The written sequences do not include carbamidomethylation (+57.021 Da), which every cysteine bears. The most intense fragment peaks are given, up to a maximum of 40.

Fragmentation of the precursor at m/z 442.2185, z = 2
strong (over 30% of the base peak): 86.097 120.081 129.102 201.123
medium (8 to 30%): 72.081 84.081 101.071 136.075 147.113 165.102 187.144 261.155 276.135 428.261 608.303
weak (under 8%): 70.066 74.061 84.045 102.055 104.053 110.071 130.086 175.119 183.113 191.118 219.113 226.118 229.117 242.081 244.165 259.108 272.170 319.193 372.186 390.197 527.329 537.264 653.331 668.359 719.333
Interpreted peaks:
| m/z | ion |
|---|---|
| 84.045 | imm. E-H2O |
| 84.081 | imm. K-NH3 |
| 101.071 | imm. Q |
| 102.055 | imm. E |
| 120.081 | imm. F |
| 129.102 | y1-H2O+ |
| 130.086 | y1-NH3+ |
| 147.113 | y1+ |
| 259.108 | b2-NH3+ |
| 261.155 | y2+ |
| 276.135 | b2+ |
| 372.186 | y3-H2O+ |
| 390.197 | y3+ |
| 537.264 | y4+ |
| 608.303 | y5+ |
| 719.333 | y6-NH3+ |
Best candidate: FQAFENK
Conf.: near certain
Error: -1.3 ppm; Intensity explained: 52%; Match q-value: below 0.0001; From protein: Lysosome-associated membrane glycoprotein 5 (A0A7M7Q3K8); Taxon: Nasonia vitripennis; Precursor neutral mass: 882.422 Da; Order not fixed by the main ion series: F1-Q2

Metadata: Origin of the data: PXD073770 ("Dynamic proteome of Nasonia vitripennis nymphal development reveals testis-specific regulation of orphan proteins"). The sample analysed here came from Nasonia vitripennis. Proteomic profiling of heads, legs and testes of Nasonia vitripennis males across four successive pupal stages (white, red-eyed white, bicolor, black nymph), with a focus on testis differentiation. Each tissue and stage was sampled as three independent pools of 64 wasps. Enzyme: trypsin. Analysis was carried out on Q Exactive HF.